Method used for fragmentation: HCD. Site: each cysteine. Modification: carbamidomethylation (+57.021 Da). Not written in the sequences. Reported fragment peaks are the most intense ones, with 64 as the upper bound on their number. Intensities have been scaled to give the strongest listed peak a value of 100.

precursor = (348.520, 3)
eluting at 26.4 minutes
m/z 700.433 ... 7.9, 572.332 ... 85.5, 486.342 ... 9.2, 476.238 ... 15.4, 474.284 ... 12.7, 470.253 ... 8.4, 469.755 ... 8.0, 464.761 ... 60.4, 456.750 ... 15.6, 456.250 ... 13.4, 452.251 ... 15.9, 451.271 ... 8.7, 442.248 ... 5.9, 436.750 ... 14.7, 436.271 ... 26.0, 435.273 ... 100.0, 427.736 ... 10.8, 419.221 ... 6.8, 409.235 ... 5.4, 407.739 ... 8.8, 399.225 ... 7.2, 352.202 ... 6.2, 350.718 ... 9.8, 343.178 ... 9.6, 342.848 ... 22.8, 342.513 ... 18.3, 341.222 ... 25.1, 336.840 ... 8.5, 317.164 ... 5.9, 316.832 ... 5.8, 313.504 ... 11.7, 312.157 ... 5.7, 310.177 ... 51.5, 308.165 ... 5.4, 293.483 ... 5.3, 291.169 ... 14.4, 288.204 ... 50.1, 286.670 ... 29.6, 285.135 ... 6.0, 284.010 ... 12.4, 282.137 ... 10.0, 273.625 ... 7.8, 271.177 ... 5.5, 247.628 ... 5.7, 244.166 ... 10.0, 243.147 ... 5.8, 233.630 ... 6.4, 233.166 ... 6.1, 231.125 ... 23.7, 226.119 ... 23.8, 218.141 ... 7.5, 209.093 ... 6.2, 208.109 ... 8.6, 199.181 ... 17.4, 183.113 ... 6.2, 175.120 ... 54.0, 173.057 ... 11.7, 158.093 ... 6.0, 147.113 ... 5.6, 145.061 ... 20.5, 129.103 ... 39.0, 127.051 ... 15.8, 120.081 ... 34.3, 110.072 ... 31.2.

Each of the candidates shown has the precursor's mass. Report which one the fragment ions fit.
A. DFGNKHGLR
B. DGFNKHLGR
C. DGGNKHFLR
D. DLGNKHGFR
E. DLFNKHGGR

C, i.e. DGGNKHFLR. Compare the matched b and y ions: 3 for A, 3 for B, 11 for C, 2 for D and 2 for E.

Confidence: 99%
Peak assignments:
- y3, 435.273
- y4, 572.332
- y8(2+), 464.761
- y1, 175.120
- y8(3+), 310.177
- y2, 288.204
- imm F, 120.081
- imm H, 110.072
- y4(2+), 286.670
- precursor-NH3(3+), 342.848
- a2, 145.061
- precursor-H2O(3+), 342.513
- y8-NH3(2+) iso1, 456.750
- y7(3+), 291.169
- y8-NH3(2+), 456.250
- b2, 173.057
- y7-NH3(2+), 427.736
- y5(2+), 350.718
- y6(2+), 407.739
- y5, 700.433
- y3(2+), 218.141
- y6-NH3(2+), 399.225
- y1-NH3, 158.093
- HF internal, 285.135
- NK internal, 243.147
- y2-NH3, 271.177